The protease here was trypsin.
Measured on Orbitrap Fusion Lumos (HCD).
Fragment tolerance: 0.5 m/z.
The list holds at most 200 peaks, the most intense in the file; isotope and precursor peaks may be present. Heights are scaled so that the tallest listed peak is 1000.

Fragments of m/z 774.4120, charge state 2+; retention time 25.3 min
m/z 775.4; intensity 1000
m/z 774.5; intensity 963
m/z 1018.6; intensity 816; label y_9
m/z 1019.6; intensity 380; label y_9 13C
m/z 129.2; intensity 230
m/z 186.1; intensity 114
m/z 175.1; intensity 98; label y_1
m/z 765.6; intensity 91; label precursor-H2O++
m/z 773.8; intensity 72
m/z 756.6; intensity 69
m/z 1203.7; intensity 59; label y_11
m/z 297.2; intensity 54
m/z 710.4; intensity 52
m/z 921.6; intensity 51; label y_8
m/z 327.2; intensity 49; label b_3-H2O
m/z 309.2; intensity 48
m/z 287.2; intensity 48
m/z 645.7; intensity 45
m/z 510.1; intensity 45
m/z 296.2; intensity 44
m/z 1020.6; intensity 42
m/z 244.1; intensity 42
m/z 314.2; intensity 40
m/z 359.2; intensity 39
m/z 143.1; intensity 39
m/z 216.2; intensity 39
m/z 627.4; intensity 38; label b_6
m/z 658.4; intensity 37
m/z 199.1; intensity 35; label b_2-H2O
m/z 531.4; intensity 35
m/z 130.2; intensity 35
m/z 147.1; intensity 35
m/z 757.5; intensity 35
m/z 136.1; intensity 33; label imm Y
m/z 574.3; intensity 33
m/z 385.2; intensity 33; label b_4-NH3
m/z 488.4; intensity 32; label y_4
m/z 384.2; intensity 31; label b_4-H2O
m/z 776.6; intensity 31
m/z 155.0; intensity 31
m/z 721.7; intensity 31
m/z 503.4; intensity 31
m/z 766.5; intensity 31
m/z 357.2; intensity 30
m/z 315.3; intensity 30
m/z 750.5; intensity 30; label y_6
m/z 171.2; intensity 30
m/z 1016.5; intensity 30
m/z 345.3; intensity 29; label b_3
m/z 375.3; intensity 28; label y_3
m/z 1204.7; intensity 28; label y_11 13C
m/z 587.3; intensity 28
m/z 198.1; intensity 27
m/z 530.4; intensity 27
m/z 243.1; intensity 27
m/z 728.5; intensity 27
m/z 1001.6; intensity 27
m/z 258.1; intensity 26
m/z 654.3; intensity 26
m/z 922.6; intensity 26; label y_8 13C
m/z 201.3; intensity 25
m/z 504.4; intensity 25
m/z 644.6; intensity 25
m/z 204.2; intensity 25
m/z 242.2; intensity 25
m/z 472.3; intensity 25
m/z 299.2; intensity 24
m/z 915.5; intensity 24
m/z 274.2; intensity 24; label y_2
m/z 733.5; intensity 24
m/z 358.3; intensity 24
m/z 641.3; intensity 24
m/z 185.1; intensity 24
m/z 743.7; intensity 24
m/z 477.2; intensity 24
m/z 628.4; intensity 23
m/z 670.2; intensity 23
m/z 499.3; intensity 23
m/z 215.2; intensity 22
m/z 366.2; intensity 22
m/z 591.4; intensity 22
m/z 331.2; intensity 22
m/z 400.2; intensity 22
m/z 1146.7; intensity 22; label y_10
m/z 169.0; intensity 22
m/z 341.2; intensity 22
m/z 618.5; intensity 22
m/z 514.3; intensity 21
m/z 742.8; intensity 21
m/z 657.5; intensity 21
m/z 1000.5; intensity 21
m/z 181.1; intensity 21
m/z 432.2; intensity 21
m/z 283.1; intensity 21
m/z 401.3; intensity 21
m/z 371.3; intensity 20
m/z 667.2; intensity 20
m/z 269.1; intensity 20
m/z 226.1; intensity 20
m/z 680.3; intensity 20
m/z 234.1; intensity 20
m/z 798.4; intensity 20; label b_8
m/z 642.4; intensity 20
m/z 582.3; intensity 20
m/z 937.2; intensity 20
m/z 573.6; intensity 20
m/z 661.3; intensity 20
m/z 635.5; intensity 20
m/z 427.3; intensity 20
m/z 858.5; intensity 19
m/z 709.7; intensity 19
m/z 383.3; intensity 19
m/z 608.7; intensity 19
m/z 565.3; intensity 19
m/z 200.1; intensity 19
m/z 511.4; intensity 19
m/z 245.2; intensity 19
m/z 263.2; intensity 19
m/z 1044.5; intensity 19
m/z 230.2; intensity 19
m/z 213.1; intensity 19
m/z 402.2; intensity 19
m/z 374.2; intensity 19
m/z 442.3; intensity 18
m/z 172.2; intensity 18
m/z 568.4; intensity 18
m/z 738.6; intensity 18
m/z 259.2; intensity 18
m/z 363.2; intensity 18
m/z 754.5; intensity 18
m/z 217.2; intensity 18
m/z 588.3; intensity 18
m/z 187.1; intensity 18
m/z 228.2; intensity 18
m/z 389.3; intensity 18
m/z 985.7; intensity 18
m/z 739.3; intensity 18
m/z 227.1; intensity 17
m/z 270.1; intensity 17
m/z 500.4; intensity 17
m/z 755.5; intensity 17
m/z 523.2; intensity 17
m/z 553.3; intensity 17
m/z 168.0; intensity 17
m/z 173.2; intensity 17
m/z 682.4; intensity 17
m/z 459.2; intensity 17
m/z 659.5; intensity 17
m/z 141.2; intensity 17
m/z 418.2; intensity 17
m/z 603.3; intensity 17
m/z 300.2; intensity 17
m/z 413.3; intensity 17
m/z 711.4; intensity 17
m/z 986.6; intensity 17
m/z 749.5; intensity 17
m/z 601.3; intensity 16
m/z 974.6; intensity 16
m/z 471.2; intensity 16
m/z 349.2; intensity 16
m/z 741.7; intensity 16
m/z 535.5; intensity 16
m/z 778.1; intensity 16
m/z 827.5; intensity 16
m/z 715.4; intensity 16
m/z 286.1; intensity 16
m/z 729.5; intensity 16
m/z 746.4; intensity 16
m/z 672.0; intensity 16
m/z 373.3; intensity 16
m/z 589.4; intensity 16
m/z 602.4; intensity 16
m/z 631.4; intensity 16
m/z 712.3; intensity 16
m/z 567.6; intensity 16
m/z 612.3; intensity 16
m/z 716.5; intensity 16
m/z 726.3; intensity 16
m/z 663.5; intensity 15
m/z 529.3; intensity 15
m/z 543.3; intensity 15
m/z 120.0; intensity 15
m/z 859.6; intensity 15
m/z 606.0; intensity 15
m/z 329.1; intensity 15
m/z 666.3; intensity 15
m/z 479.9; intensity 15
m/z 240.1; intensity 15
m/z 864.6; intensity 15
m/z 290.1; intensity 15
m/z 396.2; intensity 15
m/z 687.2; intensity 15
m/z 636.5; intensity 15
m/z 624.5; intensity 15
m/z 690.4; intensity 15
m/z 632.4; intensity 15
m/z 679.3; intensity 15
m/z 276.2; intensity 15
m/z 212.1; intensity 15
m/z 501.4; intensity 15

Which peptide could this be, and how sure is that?
ESQGKPGNYVLTVR
Chance of being right: 99%
Could also be: none

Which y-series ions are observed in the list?
y1, y2, y3, y4, y6, y8, y9, y10 and y11.

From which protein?
protein-tyrosine-phosphatase (A0A913X3Y5), residues 139 to 152.

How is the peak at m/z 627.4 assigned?
Assignment for m/z 627.4: b_6, i.e. the first 6 residues (ESQGKP), charge 1+.